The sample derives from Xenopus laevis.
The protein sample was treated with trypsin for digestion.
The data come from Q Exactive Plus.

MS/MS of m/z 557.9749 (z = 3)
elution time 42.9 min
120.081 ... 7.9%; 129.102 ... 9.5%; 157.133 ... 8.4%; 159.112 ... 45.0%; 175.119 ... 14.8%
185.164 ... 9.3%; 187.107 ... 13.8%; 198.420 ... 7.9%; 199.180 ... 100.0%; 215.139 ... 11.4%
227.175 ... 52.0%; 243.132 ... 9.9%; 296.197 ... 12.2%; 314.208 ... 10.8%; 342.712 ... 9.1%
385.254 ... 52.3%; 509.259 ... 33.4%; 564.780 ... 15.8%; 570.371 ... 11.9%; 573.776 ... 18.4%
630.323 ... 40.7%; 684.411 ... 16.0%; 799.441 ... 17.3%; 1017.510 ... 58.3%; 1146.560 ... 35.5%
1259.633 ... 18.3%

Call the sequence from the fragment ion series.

The precursor ion at m/z 557.9749 carries charge 3+, so its neutral mass is 1670.903 Da.

y series, reading in from the C-terminus, initial value water plus a proton (19.018):
y1 175.119: +156.101 = R
y3 385.254: +210.135 = a gap (could be L/I + P, in either order)
y5 570.371: +185.117 = a gap (could be G + K, in either order)
y6 684.411: +114.040 = N
y7 799.441: +115.030 = D
y9 1017.510: +218.069 = a gap (could be A + M(+15.99), or M + S, in either order)
y10 1146.560: +129.050 = E
y11 1259.633: +113.073 = L/I
From the last y ion to the whole peptide (MH+): 412.28 = an unassigned stretch

b-ion series, N-terminus onward, starting at 1.007 (a proton):
b2 227.175: +226.168 = a gap consistent with L/I + L/I
b3 314.208: +87.033 = S

Between the cleavages of b 314.208 and y 1259.633, by the precursor mass: 99.08 = V

Reading, N- to C-terminus: <226.168>SVLE<218.069>DN<185.117><210.135>R (unresolved stretches are given as masses). Mass does not tell L from I, so L stands for either.

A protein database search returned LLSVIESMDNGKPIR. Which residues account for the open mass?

226.168 Da is LL, whose residues add up to 226.168.
218.069 Da is SM, whose residues add up to 218.073.
185.117 Da is GK, whose residues add up to 185.116.
210.135 Da is PI, whose residues add up to 210.137.
Calculated mass 1670.903 Da; observed 1670.903 Da.

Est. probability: 99%
Peaks accounted for:
int. SV-CO	159.112
y_1	175.119
int. SV	187.107
a_2	199.180
int. IE-CO	215.139
b_2	227.175
int. IE	243.132
b_3-H2O	296.197
b_3	314.208
y_6++	342.712
y_3	385.254
y_9++	509.259
y_10-H2O++	564.780
y_5	570.371
y_10++	573.776
y_11++	630.323
y_6	684.411
y_7	799.441
y_9	1017.510
y_10	1146.560
y_11	1259.633